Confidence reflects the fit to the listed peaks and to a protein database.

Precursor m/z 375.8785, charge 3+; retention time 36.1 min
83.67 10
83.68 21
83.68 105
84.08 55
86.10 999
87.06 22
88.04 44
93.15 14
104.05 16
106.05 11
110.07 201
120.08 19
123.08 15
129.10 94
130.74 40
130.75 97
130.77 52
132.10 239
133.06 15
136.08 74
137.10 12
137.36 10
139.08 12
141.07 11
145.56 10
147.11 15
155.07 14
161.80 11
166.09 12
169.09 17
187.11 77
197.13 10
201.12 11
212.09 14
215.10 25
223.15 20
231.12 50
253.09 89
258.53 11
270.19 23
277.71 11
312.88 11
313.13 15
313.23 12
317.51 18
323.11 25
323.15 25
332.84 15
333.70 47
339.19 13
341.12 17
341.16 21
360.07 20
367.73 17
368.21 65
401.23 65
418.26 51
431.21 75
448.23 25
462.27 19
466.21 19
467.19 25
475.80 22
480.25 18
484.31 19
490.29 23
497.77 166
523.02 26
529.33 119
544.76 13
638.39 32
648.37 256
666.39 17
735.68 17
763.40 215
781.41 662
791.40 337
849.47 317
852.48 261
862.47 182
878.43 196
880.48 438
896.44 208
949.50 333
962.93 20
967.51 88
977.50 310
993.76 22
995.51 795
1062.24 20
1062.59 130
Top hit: RLMKHDVNL, high, 99%
Elemental formula: C48H84N16O13S; Bond coverage: 7 of 8; Protein match: Pre-mRNA-processing-splicing factor 8 (PRPF8, Q6P2Q9); Protein positions: 1141-1149; Observed mass: 1124.614 Da
Identified fragments: 86.10 = L/I immonium, 781.41 = b6, 880.48 = b7, 977.50 = b8-NH3, 852.48 = a7, 648.37 = b5-H2O, 132.10 = y1, 763.40 = b6-H2O, 110.07 = H immonium, 862.47 = b7-H2O, 497.77 = b8²⁺, 529.33 = b4, 253.09 = internal HD, 187.11 = internal DV-CO, 401.23 = b3, 84.08 = K-NH3 immonium, 333.70 = b5²⁺, 88.04 = D immonium, 638.39 = a5, 215.10 = internal DV, 270.19 = b2, 87.06 = N immonium, 466.21 = internal HDVN, 666.39 = b5, 104.05 = M immonium

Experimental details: Sample source (organism): Homo sapiens. Recorded for this sample: material: leukemic blasts; clinical group: acute myeloid leukemia; extract: MHC class I peptides. Digestion protocol: none (no protease). Measurements were performed with Q Exactive HF as the instrument.